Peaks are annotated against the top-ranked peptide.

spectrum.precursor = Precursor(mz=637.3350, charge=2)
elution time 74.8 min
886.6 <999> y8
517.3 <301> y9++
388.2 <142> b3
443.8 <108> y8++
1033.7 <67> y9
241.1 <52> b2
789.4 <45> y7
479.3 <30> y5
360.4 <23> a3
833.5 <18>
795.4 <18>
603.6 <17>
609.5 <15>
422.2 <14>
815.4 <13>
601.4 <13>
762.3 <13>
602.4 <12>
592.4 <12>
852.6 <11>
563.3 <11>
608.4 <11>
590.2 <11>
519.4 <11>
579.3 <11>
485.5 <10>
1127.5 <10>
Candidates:
* [+27.9949]-VLFPYFGGFAK (confidence 0.85)
Modified residues: formylation on the N-terminus; Formula: C66H88N12O14; Precursor mass error: +0.9 ppm; Bond coverage: 4 of 10

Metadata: Peptides were produced with trypsin as the protease. Fragment masses are of low resolution, good to about 0.5 m/z.